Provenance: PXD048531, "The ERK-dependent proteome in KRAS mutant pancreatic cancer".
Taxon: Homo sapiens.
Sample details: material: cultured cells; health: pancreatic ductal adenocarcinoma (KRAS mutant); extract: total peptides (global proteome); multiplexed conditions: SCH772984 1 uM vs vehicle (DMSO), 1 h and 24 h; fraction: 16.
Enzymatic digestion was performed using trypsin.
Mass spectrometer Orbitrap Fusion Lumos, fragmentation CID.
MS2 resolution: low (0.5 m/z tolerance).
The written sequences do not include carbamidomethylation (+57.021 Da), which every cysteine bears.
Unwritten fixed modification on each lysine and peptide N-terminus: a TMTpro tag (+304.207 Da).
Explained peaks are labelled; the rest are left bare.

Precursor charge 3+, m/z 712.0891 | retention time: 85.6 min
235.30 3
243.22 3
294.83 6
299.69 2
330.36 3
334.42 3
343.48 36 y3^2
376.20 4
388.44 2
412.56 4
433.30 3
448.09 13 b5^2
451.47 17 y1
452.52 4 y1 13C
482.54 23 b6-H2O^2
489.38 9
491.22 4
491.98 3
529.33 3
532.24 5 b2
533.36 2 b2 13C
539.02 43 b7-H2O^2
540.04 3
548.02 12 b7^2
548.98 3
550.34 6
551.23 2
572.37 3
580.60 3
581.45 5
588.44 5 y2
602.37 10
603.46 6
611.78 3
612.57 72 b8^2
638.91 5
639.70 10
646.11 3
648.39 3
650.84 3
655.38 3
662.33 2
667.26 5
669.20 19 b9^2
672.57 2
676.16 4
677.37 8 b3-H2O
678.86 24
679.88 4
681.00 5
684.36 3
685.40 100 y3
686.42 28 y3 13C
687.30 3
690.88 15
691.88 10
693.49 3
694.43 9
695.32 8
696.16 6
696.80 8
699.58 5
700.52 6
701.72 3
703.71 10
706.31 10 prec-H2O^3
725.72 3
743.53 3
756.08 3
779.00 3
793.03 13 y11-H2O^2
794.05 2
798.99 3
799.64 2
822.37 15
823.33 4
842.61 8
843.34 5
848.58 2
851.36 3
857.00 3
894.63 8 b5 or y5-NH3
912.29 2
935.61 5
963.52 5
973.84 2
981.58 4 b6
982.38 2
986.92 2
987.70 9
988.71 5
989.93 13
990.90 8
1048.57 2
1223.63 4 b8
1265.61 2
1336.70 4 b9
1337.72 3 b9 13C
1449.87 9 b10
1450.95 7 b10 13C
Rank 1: QVYQASLELIPHK
Certainty: 99%
Mods: only the fixed ones | Formula: C86[13C]14H162N20[15N]4O26 | Intensity explained: 54% | Protein's organism: Homo sapiens | Precursor neutral mass: 2133.245 Da | Residues whose order the peaks leave open: Q1-V2, Y3-A5